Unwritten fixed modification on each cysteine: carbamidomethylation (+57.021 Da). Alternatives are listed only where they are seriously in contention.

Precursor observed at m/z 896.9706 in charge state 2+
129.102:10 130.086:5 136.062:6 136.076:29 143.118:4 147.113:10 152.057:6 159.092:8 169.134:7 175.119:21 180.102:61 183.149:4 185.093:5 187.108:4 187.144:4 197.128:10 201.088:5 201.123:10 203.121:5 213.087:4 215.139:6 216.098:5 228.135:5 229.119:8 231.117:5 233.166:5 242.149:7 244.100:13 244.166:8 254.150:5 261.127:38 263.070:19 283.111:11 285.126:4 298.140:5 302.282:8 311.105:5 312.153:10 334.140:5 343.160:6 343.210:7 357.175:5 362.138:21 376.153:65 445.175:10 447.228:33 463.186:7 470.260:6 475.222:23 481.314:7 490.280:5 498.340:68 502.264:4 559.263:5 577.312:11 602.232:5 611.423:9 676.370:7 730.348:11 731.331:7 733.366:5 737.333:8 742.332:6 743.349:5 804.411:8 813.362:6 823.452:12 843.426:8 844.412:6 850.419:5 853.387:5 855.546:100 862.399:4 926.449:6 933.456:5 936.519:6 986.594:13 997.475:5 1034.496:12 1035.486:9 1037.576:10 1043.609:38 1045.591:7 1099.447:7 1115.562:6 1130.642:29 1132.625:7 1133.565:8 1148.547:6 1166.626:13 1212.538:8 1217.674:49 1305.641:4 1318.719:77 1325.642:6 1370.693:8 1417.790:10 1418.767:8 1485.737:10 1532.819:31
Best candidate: IM[+15.9949]DVTSSGMPFLPLLR
Confidence in the match: confident, 99%
Alternative assignments: none close
Formula: C80H133N19O23S2
Monoisotopic mass: 1791.9263 Da
Mass error: +0.2 ppm
Explained intensity: 53%
Cleavages seen: 11 of 15
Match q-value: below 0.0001
Source protein: RxLR effector candidate protein (Esi_0007_0147, D8LRS8)
Protein's organism: Ectocarpus siliculosus
Measured neutral mass: 1791.927 Da
Residues whose order the peaks leave open: I1-M2, P10-F11, P13-L15
Interpreted peaks: 175.119 -> y1; 197.128 -> b2-64; 201.123 -> int. VT; 261.127 -> b2; 263.070 -> int. M[+15.9949]D; 312.153 -> b3-64; 362.138 -> int. M[+15.9949]DV; 376.153 -> b3; 447.228 -> a4; 463.186 -> int. M[+15.9949]DVT; 475.222 -> b4; 481.314 -> y4-17; 498.340 -> y4; 611.423 -> y5; 855.546 -> y7; 986.594 -> y8; 1043.609 -> y9; 1130.642 -> y10; 1217.674 -> y11; 1318.719 -> y12; 1417.790 -> y13; 1532.819 -> y14

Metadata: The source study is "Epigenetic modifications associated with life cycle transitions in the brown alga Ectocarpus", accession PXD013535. Organism of origin: Ectocarpus siliculosus. Recorded for this sample: strain: Ec32; material: histones from isolated nuclei; extract: acid-extracted histones, SDS-PAGE gel band, protease digest. The digesting enzyme was trypsin. Acquisition: HCD on Q Exactive HF-X.